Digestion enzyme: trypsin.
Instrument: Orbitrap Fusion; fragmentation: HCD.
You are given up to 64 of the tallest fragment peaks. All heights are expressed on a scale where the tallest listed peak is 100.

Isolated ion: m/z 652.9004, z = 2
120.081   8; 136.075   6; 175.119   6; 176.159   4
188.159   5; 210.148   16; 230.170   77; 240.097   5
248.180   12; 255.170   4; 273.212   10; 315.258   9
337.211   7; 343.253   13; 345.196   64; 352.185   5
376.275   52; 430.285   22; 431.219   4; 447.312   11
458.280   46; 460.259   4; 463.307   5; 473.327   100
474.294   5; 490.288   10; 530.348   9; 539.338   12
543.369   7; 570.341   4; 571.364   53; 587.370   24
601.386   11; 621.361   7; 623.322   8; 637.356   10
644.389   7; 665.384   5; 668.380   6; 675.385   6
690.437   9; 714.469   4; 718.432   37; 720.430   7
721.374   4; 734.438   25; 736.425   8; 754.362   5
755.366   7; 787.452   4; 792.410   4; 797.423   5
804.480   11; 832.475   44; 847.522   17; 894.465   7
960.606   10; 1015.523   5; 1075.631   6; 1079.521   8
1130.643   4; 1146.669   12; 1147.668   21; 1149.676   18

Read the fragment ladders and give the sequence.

The precursor ion (m/z 652.9004, charge 2+) has a neutral mass of 1303.786 Da.

y ladder (C-terminus first), start = water + proton (19.018):
y1 376.275: +357.257 = K(+229.16)
y2 473.327: +97.052 = P
y3 587.370: +114.043 = N
y4 734.438: +147.068 = F
y5 847.522: +113.084 = L/I
y6 960.606: +113.084 = L/I
The gap from the last y ion to the whole peptide (MH+) is 344.19, which corresponds to D with the terminal +229.16

b ladder, starting at 1.007 for a proton, read from the N-terminus:
b1 345.196: +344.189 = D with the terminal +229.16
b2 458.280: +113.084 = L/I
b3 571.364: +113.084 = L/I
b4 718.432: +147.068 = F
b5 832.475: +114.043 = N
Delta (MH+ - H2O - last b): 454.31 = a gap that fits K(+229.16) + P (order open)

The assignment is (tmt)-DILFNPK(tmt), and calculation gives its mass as 1303.791 Da. Note that the steps do not separate L from I.

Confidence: 99%
What each peak is:
ion	m/z
immonium F	120.081
intact tag	230.170
b1	345.196
y1	376.275
a2	430.285
b2	458.280
y2	473.327
a3	543.369
y3-NH3	570.341
b3	571.364
y3	587.370
parent-NH3++	644.389
a4	690.437
b4	718.432
y4	734.438
a5	804.480
b5	832.475
y5	847.522
y6	960.606